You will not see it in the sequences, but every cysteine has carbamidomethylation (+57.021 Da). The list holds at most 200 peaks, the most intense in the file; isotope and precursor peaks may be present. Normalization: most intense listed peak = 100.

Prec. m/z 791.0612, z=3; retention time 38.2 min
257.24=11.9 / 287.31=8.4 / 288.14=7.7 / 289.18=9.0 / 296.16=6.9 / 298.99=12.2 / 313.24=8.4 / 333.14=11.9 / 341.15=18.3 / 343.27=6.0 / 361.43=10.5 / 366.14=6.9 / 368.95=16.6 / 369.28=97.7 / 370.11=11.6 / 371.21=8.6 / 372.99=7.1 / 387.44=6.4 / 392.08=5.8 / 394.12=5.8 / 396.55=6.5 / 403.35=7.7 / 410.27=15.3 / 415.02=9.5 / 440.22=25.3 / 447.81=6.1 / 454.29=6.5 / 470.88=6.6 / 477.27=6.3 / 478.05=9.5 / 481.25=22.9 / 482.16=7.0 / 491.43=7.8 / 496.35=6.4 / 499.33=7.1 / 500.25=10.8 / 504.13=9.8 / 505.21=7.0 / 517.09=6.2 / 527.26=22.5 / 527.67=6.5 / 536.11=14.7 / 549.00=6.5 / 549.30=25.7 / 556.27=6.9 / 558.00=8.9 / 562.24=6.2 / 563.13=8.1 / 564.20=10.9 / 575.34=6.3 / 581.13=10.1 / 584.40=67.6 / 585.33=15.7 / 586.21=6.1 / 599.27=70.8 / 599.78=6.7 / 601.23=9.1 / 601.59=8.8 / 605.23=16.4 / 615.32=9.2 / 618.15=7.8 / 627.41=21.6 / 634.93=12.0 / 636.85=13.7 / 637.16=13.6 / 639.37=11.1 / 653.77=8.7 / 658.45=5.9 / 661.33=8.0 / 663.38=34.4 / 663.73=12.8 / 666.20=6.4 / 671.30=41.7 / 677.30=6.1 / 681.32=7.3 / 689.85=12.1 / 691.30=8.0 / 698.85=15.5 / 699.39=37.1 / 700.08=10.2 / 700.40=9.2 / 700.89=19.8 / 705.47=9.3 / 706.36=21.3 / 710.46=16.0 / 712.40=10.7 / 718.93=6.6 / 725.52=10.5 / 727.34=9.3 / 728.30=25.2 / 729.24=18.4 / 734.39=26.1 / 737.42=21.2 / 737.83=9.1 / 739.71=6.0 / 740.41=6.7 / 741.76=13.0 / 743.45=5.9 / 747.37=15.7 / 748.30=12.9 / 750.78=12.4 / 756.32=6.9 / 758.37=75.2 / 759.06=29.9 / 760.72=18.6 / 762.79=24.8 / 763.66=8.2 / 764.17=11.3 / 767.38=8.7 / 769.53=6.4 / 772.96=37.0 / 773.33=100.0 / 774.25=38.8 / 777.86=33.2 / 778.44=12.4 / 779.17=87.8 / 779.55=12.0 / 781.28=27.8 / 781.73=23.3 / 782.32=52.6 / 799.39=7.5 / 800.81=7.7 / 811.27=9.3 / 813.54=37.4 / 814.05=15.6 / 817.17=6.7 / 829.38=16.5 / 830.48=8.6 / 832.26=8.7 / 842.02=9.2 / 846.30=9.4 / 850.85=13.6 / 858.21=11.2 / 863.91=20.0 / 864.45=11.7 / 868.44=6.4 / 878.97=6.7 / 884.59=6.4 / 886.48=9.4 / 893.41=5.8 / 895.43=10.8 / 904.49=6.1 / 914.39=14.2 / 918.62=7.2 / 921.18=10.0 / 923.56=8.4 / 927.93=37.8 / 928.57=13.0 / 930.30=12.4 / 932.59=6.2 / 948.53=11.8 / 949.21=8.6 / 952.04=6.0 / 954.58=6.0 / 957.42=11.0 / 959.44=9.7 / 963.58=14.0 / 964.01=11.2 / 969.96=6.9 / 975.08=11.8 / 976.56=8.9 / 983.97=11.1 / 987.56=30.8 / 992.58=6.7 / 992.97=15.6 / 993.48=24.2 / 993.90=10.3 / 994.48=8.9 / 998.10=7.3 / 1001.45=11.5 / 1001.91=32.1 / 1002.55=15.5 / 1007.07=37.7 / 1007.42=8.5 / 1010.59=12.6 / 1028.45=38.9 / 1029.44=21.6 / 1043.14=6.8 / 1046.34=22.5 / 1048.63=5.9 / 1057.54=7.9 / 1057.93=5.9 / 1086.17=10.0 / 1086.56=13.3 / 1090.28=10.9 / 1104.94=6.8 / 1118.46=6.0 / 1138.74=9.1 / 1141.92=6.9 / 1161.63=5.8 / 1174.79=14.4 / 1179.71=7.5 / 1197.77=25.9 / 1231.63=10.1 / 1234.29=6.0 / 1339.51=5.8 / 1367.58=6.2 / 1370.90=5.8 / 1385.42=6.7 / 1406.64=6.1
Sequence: EAGTSAQTASAAKPLGTASSGSAPPR, very high, 99%
PTMs: none
Precursor mass error: -6.6 ppm
Intensity explained: 30%
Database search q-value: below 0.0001
Taxon: Prymnesium parvum
Peaks accounted for: 369.28 = y3; 758.37 = y8; 599.27 = y13 2+; 584.40 = y6; 671.30 = y7; 1028.45 = b12-H2O; 927.93 = y20 2+; 1007.07 = y22 2+; 813.54 = y18 2+; 663.38 = y14 2+; 777.86 = y17 2+; 1001.91 = b23 2+; 987.56 = y11; 734.39 = y16 2+; 1197.77 = y13; 440.22 = y4; 527.26 = y5; 1029.44 = b12-H2O M+1; 863.91 = y19 2+; 341.15 = b4-H2O; 829.38 = y9; 585.33 = y6 M+1; 698.85 = y15 2+; 963.58 = y21 2+; 370.11 = y3 M+1; 1086.17 = y24 2+; 830.48 = y9 M+1; 740.41 = y8-H2O; 904.49 = b10

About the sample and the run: Sample organism: Prymnesium parvum. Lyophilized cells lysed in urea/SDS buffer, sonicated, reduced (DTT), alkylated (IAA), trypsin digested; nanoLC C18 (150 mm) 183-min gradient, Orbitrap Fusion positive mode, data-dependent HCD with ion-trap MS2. Proteins were subjected to digestion with trypsin. Instrument and fragmentation method: Orbitrap Fusion, CID. The fragment scans are low resolution (about ±0.5 m/z).